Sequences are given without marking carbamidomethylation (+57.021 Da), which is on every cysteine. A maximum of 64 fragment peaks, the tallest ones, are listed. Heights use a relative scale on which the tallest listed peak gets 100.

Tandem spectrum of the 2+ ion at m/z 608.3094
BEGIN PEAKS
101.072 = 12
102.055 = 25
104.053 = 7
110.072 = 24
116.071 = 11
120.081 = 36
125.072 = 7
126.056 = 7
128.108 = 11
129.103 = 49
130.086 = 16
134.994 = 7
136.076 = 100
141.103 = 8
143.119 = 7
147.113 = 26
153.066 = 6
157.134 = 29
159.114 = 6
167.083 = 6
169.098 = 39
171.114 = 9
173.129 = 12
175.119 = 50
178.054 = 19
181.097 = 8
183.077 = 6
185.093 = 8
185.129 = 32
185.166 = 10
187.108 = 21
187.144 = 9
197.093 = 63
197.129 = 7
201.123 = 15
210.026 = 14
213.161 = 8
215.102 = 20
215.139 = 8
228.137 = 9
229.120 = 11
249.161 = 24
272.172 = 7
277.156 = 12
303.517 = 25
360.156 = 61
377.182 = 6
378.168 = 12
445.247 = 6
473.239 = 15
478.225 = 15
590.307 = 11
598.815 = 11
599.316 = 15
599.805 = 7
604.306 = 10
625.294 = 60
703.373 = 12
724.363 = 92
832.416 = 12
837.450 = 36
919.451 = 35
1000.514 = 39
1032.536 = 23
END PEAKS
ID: [Carbamyl]-TAYVIFTSDR (medium, 80%)
Precursor neutral mass: 1214.604 Da
Peak identities:
BEGIN PEAKS
101.072 = 12 (n/a)
102.055 = 25 (n/a)
104.053 = 7 (n/a)
110.072 = 24 (n/a)
116.071 = 11 (n/a)
120.081 = 36 (imm F)
125.072 = 7 (n/a)
126.056 = 7 (n/a)
128.108 = 11 (n/a)
129.103 = 49 (n/a)
130.086 = 16 (n/a)
134.994 = 7 (n/a)
136.076 = 100 (imm Y)
141.103 = 8 (n/a)
143.119 = 7 (n/a)
147.113 = 26 (n/a)
153.066 = 6 (n/a)
157.134 = 29 (n/a)
159.114 = 6 (n/a)
167.083 = 6 (n/a)
169.098 = 39 (n/a)
171.114 = 9 (n/a)
173.129 = 12 (n/a)
175.119 = 50 (y1)
178.054 = 19 (n/a)
181.097 = 8 (n/a)
183.077 = 6 (n/a)
185.093 = 8 (n/a)
185.129 = 32 (n/a)
185.166 = 10 (n/a)
187.108 = 21 (n/a)
187.144 = 9 (n/a)
197.093 = 63 (n/a)
197.129 = 7 (n/a)
201.123 = 15 (n/a)
210.026 = 14 (n/a)
213.161 = 8 (n/a)
215.102 = 20 (n/a)
215.139 = 8 (n/a)
228.137 = 9 (n/a)
229.120 = 11 (n/a)
249.161 = 24 (n/a)
272.172 = 7 (n/a)
277.156 = 12 (n/a)
303.517 = 25 (n/a)
360.156 = 61 (y3-17)
377.182 = 6 (y3)
378.168 = 12 (n/a)
445.247 = 6 (n/a)
473.239 = 15 (n/a)
478.225 = 15 (b4)
590.307 = 11 (n/a)
598.815 = 11 (n/a)
599.316 = 15 (n/a)
599.805 = 7 (n/a)
604.306 = 10 (n/a)
625.294 = 60 (y5)
703.373 = 12 (n/a)
724.363 = 92 (n/a)
832.416 = 12 (n/a)
837.450 = 36 (y7)
919.451 = 35 (n/a)
1000.514 = 39 (y8)
1032.536 = 23 (n/a)
END PEAKS

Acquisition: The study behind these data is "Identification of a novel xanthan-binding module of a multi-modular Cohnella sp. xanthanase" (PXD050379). Origin (species): Cohnella sp. Culture supernatants in LDS buffer, short NuPAGE run, in-gel trypsin digestion; nanoLC C18 110 min gradient on Q Exactive HF-X, positive DDA HCD; MaxQuant LFQ. The sample: strain: 56 VKM B-36720; genome: JAZDQE000000000; material: culture supernatant (secretome); extract: in-gel tryptic digest. Peptides were produced with trypsin as the protease. Precursor fragmentation: HCD.